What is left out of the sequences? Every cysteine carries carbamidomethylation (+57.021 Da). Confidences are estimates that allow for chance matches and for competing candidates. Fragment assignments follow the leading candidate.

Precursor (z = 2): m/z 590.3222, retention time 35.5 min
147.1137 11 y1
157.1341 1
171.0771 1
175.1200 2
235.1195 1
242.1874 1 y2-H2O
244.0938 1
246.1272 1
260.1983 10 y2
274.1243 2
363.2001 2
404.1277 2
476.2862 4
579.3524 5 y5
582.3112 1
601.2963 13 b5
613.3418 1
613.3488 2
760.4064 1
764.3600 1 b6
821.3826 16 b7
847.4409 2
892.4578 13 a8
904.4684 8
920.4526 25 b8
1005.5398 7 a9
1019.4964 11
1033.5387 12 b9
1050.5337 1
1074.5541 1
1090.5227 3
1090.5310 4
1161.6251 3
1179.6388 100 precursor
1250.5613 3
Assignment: RLSEDYGVLK
Certainty: 99%
PTMs: none
Precursor error: +0.3 ppm
Intensity explained: 78%
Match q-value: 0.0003
Source protein: Peroxiredoxin-2 (PRDX2, P32119)
Protein's organism: Homo sapiens
Observed mass: 1178.630 Da
Probable second peptide in the scan: LCNECADGSFHLSTR/3 at m/z 589.59, with 175.12 = y1, 274.12 = b2, 363.20 = y3, 476.29 = y4, 613.34 = y5, 847.44 = y7, 904.47 = y8, 1019.50 = y9, 1090.53 = y10, 1250.56 = y11

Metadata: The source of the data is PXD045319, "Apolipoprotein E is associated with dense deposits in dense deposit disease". The biological source of the sample is Homo sapiens. Conditions of this sample: material: laser-microdissected glomeruli (FFPE kidney biopsy); clinical group: C3 glomerulonephritis. The protease here was trypsin.